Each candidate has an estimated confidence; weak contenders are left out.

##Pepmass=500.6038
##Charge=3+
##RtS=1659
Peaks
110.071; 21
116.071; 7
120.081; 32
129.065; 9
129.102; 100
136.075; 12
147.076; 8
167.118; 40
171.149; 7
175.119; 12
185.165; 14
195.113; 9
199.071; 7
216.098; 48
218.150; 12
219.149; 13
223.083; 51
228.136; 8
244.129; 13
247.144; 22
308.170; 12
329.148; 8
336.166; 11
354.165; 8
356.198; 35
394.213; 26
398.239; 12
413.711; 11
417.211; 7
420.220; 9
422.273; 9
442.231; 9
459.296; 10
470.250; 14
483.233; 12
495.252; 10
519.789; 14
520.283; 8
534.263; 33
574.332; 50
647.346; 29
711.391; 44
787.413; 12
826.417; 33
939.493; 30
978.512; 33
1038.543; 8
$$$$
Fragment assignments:
574.332 → y5
216.098 → b2
711.391 → y6
356.198 → y6++
826.417 → y7
120.081 → imm F
939.493 → y8
110.071 → imm H
470.250 → y8++
519.789 → y9++
175.119 → y1
413.711 → y7++
459.296 → int(FVVI)
199.071 → b2-NH3
Candidate peptides:
1. TNFVVIDHGQTLR [99%]
Mods: none | Elemental formula: C66H106N20O20 | Monoisotopic mass: 1498.7892 Da | Explained intensity: 38% | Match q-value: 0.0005 | Observed mass: 1498.790 Da | Order not shown by the fragments: T1-N2, F3-V4, G9-L12

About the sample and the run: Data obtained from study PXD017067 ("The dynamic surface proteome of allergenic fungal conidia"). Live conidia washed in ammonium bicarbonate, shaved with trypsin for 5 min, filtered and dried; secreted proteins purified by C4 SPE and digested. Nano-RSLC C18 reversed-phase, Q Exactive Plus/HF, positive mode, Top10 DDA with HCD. The digestion used trypsin.